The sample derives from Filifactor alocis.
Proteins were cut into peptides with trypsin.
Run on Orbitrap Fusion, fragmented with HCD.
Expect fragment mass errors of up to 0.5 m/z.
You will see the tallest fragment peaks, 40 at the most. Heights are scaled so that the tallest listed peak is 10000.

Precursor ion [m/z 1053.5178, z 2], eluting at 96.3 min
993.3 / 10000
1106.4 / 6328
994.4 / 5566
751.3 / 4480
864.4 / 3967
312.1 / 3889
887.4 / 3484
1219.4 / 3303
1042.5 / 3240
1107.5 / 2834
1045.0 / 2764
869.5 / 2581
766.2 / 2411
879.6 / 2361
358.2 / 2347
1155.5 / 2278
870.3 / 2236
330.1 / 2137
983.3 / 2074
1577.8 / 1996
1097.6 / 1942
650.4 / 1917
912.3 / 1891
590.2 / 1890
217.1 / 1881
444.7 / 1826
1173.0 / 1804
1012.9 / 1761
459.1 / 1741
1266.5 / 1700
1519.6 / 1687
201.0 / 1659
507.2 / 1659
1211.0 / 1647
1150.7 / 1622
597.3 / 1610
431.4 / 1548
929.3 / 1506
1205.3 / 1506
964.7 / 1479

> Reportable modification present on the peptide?
Yes. The peptide carries the following: oxidation on M15.

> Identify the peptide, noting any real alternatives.
ESLEAGGNEIIELTM[+15.9949]DQLK 99%

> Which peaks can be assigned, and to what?
217.1	b2
312.1	b3-H2O
330.1	b3
459.1	b4
650.4	y5
751.3	y6
864.4	y7
869.5	b9-H2O
887.4	b9
983.3	b10-NH3
993.3	y8
994.4	y8 13C
1106.4	y9
1107.5	y9 13C
1219.4	y10
1519.6	y13

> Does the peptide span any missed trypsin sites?
No.

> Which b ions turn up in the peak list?
b2, b3, b4 and b9.

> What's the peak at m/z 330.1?
The ion observed at m/z 330.1 is b3. It represents the first 3 residues (ESL), charge 1+.